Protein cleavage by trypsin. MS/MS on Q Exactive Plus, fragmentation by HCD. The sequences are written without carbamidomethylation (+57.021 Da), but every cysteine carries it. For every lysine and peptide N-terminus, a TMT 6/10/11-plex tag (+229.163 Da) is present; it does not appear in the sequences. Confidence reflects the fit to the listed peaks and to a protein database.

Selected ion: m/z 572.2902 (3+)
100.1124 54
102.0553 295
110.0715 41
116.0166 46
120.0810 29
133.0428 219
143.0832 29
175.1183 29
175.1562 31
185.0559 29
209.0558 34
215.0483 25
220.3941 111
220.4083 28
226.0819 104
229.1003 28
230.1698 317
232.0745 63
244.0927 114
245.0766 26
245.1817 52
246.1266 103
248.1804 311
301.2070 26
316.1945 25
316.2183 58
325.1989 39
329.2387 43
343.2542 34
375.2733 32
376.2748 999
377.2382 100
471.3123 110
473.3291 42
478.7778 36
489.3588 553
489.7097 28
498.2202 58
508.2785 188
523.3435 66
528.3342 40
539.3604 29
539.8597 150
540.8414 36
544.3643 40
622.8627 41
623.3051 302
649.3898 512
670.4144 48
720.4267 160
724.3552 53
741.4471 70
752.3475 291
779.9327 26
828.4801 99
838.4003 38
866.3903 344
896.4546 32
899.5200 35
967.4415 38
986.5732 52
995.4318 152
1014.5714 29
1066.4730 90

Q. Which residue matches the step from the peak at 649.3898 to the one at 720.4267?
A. Subtraction gives 71.0369, which matches the residue mass of alanine (A) (71.0371).

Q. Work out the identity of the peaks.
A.
m/z 102.0553: E immonium
m/z 120.0810: F immonium
m/z 133.0428: C(cam) immonium
m/z 226.0819: internal EN-H2O
m/z 230.1698: cleaved tag
m/z 232.0745: internal AC
m/z 244.0927: internal EN
m/z 245.0766: internal DE
m/z 245.1817: y2²⁺
m/z 325.1989: y3²⁺
m/z 376.2748: y1
m/z 377.2382: b1
m/z 489.3588: y2
m/z 508.2785: b2
m/z 623.3051: b3
m/z 649.3898: y3
m/z 720.4267: y4
m/z 724.3552: a4
m/z 752.3475: b4
m/z 838.4003: a5
m/z 866.3903: b5
m/z 967.4415: a6
m/z 995.4318: b6
m/z 1066.4730: b7

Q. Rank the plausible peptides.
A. FMDENEACIK [0.99]

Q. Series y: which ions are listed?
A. y1, y2, y3 and y4.

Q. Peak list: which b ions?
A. b1, b2, b3, b4, b5, b6 and b7.